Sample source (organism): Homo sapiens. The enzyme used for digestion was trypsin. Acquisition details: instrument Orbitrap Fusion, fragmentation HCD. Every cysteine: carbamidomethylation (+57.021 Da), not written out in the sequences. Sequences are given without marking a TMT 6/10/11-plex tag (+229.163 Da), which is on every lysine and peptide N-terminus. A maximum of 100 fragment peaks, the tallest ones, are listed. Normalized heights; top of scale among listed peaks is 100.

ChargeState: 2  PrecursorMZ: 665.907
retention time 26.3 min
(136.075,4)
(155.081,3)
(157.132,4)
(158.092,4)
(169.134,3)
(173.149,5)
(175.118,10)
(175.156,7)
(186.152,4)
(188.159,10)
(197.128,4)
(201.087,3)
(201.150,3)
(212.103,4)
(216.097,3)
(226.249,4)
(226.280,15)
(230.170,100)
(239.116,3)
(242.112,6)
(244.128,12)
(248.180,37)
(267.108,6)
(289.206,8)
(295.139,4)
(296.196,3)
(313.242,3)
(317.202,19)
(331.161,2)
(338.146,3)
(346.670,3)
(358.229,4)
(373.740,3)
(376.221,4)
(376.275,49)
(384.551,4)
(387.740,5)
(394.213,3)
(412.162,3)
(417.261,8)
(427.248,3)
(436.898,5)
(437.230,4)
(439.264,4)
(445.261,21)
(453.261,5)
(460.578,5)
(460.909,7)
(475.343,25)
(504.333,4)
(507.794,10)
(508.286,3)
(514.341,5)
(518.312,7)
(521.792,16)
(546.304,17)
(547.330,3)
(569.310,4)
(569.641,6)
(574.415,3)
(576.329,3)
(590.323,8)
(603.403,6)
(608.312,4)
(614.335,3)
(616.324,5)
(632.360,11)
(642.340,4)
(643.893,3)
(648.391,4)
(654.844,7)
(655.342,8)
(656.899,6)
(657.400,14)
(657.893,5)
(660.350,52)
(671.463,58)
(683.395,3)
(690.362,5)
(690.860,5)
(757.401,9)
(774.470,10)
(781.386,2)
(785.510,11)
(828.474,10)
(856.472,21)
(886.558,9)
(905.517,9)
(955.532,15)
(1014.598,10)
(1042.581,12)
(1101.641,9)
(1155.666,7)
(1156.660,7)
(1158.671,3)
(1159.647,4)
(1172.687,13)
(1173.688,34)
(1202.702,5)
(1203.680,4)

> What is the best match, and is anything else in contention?
SQTNPVVK - 0.99

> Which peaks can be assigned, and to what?
m/z 376.275: y1
m/z 475.343: y2
m/z 574.415: y3
m/z 671.463: y4
m/z 785.510: y5
m/z 886.558: y6
m/z 1014.598: y7
m/z 317.202: b1
m/z 445.261: b2
m/z 546.304: b3
m/z 660.350: b4
m/z 757.401: b5
m/z 856.472: b6
m/z 955.532: b7
m/z 427.248: b2-H2O
m/z 642.340: b4-H2O
m/z 289.206: a1
m/z 417.261: a2
m/z 518.312: a3
m/z 632.360: a4
m/z 828.474: a6
m/z 656.899: p-H2O 2+
m/z 657.400: p-NH3 2+
m/z 296.196: int PVV
m/z 230.170: intact tag